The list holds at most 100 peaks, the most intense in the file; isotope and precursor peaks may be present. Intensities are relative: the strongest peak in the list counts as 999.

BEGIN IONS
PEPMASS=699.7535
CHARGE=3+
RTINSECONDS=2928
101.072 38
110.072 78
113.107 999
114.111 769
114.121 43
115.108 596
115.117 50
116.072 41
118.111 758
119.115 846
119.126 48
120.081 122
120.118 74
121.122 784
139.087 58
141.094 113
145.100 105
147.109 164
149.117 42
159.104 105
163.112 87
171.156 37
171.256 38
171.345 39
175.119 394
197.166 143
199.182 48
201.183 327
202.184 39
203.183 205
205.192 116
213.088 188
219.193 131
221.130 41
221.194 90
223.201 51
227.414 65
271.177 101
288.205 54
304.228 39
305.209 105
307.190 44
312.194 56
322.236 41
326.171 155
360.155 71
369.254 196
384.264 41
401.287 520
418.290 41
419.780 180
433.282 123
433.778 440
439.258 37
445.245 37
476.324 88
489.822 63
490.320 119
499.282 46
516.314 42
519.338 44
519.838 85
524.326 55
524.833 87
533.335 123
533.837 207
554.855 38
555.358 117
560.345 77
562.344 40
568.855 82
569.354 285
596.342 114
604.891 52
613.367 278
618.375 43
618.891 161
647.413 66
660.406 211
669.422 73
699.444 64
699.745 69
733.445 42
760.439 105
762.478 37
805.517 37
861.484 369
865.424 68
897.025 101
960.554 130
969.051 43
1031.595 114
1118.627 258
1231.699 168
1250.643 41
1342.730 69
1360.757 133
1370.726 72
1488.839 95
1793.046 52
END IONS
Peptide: [+304.2054]-K[+304.2054]ELSAVTFPDIIR
Assignment confidence: firm, 99%
Modified residues: an iTRAQ 8-plex tag on the N-terminus and an iTRAQ 8-plex tag on K1
Molecular formula: C82[13C]14H161N23[15N]2O26
Matched intensity: 70%
Backbone bonds with an ion: 12 of 12
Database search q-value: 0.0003
Neutral mass: 2096.239 Da
Fragment ions: reporter (113.107), reporter (114.111), reporter (114.121), reporter (115.108), reporter (115.117), reporter (118.111), reporter (119.115), reporter (120.118), reporter (121.122), y1 (175.119), internal PD (213.088), y2-NH3 (271.177), y2 (288.205), y5++ (307.190), internal PDI (326.171), internal FPD (360.155), b1++ (369.254), y3-NH3 (384.264), y3 (401.287), b2++ (433.778), internal PDII (439.258), internal VTFP (445.245), b3++ (490.320), y4-NH3 (499.282), y4 (516.314), b4-H2O++ (524.833), b4++ (533.837), b5-H2O++ (560.345), b5++ (569.354), y5-NH3 (596.342), y5 (613.367), b6++ (618.891), b7-H2O++ (660.406), b7++ (669.422), y6 (760.439), y7 (861.484), b11-NH3++ (897.025), y8 (960.554), y9 (1031.595), y10 (1118.627), y11 (1231.699), y12-H2O (1342.730), y12 (1360.757), b11-NH3 (1793.046)

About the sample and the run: The sample under study is from Capra hircus. Sample details: strain: Anhui white goat; material: ovary; itraq mix: prepubertal and pubertal ovaries. Digestion enzyme: trypsin. What were the spectra measured on? Q Exactive HF.